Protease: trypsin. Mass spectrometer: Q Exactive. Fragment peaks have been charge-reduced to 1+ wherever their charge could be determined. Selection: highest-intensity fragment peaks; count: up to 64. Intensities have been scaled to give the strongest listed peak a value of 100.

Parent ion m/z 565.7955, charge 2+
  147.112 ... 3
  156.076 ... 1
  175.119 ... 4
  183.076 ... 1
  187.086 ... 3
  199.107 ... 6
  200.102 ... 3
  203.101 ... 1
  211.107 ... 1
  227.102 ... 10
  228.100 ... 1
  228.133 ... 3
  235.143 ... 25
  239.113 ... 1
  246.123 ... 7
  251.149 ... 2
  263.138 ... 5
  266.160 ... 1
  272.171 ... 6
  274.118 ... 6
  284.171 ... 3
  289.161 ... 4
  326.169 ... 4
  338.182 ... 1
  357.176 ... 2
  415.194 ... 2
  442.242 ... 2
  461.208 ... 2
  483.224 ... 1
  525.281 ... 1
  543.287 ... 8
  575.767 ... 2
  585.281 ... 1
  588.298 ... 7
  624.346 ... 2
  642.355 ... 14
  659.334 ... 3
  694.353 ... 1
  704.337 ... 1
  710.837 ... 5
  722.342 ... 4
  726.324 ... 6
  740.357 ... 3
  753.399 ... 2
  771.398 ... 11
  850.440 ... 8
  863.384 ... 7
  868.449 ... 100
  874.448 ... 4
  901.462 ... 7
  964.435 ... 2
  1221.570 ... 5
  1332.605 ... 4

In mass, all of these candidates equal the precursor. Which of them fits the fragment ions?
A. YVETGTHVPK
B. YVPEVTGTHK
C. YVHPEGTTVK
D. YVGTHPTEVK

Selected: B, YVPEVTGTHK. b and y ions with a match: 3 for A, 9 for B, 3 for C and 3 for D.

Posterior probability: 0.99
Marked peaks: 868.449 is y8, 235.143 is a2, 642.355 is y6, 771.398 is y7, 227.102 is internal PE, 850.440 is y8-H2O, 543.287 is y5, 588.298 is b5, 199.107 is internal PE-CO, 263.138 is b2, 326.169 is internal VPE, 284.171 is y2, 147.112 is y1, 442.242 is y4, 624.346 is y6-H2O, 266.160 is y2-H2O, 239.113 is internal TH, 525.281 is y5-H2O